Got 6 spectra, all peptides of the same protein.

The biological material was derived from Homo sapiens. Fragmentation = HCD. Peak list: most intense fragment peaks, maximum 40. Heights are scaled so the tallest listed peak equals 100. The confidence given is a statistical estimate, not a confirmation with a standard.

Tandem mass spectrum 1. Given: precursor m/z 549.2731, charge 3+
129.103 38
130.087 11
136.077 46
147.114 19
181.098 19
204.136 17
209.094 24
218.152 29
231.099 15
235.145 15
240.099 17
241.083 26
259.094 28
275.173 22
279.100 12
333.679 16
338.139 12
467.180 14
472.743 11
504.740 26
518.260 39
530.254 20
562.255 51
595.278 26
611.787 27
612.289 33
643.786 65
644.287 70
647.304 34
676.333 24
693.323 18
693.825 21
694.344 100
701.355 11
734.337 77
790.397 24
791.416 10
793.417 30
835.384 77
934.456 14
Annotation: 147.11 is y1 +K, 204.14 is y2 +G, 275.17 is y3 +A, 518.26 is y5 +NE, 647.30 is y6 +E, 734.34 is y7 +S, 835.38 is y8 +T, 934.46 is y9 +V, 129.10 is y1-H2O, 130.09 is y1-NH3, 701.36 is y13-H2O++, 209.09 is b2-H2O, 338.14 is b3-H2O, 467.18 is b4-H2O, 595.28 is b5-H2O, 694.34 is b6-H2O, 793.42 is b7-H2O, 231.10 is int. EE-CO, 241.08 is int. EE-H2O, 259.09 is int. EE
Sequence: EPEEKVVTSENEAGK (confident, 99%)

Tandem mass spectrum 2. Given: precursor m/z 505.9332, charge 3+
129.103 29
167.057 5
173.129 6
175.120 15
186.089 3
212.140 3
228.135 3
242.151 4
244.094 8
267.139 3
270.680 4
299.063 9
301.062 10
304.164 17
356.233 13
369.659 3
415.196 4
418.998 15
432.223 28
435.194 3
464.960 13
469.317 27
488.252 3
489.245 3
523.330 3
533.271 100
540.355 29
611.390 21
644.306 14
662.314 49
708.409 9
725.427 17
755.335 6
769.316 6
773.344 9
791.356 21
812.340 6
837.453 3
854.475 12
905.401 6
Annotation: 175.12 is y1 +R, 304.16 is y2 +E, 432.22 is y3 +Q, 533.27 is y4 +T, 267.14 is y4++, 662.31 is y5 +E, 791.36 is y6 +E, 905.40 is y7 +N, 356.23 is b3 +KVQ, 469.32 is b4 +I, 540.36 is b5 +A, 270.68 is b5++, 611.39 is b6 +A, 854.48 is b8 +NE, 415.20 is y3-NH3, 644.31 is y5-H2O, 773.34 is y6-H2O, 523.33 is b5-NH3, 708.41 is b7-NH3, 837.45 is b8-NH3, 186.09 is int. AN, 228.14 is int. VQ, 242.15 is int. QI, 244.09 is int. NE
Sequence: KVQIAANEETQER (confident, 99%)

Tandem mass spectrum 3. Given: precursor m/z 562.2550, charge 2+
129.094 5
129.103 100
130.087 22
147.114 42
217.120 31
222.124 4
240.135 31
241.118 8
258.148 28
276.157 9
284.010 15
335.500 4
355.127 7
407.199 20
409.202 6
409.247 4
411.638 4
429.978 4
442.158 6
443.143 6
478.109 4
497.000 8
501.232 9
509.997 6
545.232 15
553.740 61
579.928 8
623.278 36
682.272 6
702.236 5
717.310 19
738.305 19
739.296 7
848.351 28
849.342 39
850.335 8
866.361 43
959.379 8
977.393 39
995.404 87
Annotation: 147.11 is y1 +K, 276.16 is y2 +E, 407.20 is y3 +M, 623.28 is y5 +SE, 738.31 is y6 +D, 866.36 is y7 +Q, 995.40 is y8 +E, 258.15 is b2 +KE, 501.23 is b4 +QD, 717.31 is b6 +SE, 848.35 is b7 +M, 977.39 is b8 +E, 129.10 is y1-H2O, 130.09 is y1-NH3, 849.34 is y7-NH3, 240.14 is b2-H2O, 241.12 is b2-NH3, 959.38 is b8-H2O, 553.74 is p-NH3++
Sequence: KEQDSEMEK (confident, 99%)

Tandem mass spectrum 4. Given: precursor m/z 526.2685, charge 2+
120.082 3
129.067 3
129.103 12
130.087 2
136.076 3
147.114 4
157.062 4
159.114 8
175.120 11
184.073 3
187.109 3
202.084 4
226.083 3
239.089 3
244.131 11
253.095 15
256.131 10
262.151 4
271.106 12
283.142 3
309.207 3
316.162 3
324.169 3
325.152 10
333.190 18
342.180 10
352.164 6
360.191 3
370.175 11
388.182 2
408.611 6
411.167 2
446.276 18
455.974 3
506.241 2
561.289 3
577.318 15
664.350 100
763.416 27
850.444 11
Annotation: 175.12 is y1 +R, 262.15 is y2 +S, 333.19 is y3 +A, 446.28 is y4 +I, 577.32 is y5 +M, 664.35 is y6 +S, 763.42 is y7 +V, 850.44 is y8 +S, 202.08 is b3 +GGS, 388.18 is b5 +SV, 316.16 is y3-NH3, 324.17 is y6-NH3++, 184.07 is b3-H2O, 271.11 is b4-H2O, 370.18 is b5-H2O, 360.19 is a5, 159.11 is int. SV-CO, 187.11 is int. SV
Sequence: GGSSVSMIASR (confident, 99%)

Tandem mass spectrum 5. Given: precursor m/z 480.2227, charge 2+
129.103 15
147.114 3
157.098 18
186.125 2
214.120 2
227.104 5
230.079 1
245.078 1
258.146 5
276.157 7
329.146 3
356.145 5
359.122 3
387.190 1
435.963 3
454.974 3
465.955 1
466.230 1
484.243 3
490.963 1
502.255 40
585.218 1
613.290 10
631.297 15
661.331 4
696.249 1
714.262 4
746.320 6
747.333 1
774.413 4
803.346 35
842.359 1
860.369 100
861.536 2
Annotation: 147.11 is y1 +K, 276.16 is y2 +E, 502.26 is y4 +PE, 631.30 is y5 +E, 746.32 is y6 +D, 803.35 is y7 +G, 860.37 is y8 +G, 157.10 is b2 +VG, 214.12 is b3 +G, 329.15 is b4 +D, 258.15 is y2-H2O, 387.19 is y3-H2O, 484.24 is y4-H2O, 613.29 is y5-H2O, 842.36 is y8-H2O, 129.10 is a2, 186.13 is a3, 227.10 is int. EP, 230.08 is int. GGD, 245.08 is int. DE, 356.15 is int. EPE, 359.12 is int. GGDE
Sequence: VGGDEPEEK (confident, 99%)

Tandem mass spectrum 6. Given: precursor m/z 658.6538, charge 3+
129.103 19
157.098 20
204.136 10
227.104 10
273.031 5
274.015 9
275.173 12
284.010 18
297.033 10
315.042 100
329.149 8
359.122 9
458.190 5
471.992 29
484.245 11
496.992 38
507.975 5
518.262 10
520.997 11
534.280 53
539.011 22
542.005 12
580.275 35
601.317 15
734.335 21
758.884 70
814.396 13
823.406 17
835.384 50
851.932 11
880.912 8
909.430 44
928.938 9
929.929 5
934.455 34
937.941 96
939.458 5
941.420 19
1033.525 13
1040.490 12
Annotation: 204.14 is y2 +GK, 275.17 is y3 +A, 518.26 is y5 +NE, 734.34 is y7 +SE, 835.38 is y8 +T, 934.46 is y9 +V, 1033.53 is y10 +V, 758.88 is y14++, 823.41 is y15++ +E, 880.91 is y16++ +D, 909.43 is y17++ +G, 937.94 is y18++ +G, 157.10 is b2 +VG, 329.15 is b4 +GD, 458.19 is b5 +E, 941.42 is b9, 1040.49 is b10 +V, 814.40 is y15-H2O++, 928.94 is y18-H2O++, 129.10 is a2, 227.10 is int. EP, 359.12 is int. GGDE, 484.25 is int. PEEK
Sequence: VGGDEPEEKVVTSENEAGK (confident, 99%)

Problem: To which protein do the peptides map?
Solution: Nuclear autoantigenic sperm protein (NASP, P49321).

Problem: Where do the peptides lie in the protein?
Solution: KEQDSEMEK (172-180), VGGDEPEEK (309-317), VGGDEPEEKVVTSENEAGK (309-327), EPEEKVVTSENEAGK (313-327), KVQIAANEETQER (455-467), GGSSVSMIASR (687-697).

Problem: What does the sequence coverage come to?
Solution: 52 of its 788 residues (7%).